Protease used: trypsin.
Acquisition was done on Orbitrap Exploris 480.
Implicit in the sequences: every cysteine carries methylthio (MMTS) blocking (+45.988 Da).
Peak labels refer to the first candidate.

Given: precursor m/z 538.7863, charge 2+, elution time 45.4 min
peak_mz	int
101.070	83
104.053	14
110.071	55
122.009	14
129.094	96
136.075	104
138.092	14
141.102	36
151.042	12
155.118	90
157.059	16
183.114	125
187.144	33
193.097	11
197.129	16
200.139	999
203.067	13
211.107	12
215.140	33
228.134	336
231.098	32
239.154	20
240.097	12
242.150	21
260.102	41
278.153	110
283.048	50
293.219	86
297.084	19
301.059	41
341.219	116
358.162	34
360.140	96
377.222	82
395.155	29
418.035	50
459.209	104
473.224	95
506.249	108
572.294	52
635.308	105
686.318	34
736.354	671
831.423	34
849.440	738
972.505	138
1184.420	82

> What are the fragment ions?
278.15 (y2), 377.22 (y3), 635.31 (y5), 736.35 (y6), 849.44 (y7), 228.13 (b2), 341.22 (b3), 831.42 (y7-18), 211.11 (b2-17), 200.14 (a2), 187.14 (IT-28 internal), 197.13 (IT-18 internal), 215.14 (IT internal), 231.10 (TE internal), 358.16 (EEV internal), 360.14 (TEE internal), 459.21 (TEEV internal), 473.22 (ITEE internal), 104.05 (imm(M))

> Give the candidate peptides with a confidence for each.
NLITEEVMK 0.95

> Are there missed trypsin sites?
Count: 0.

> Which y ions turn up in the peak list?
y2, y3, y5, y6 and y7.

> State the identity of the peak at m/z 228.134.
m/z 228.134 is assigned as b2, that is, the first 2 residues (NL), charge 1+.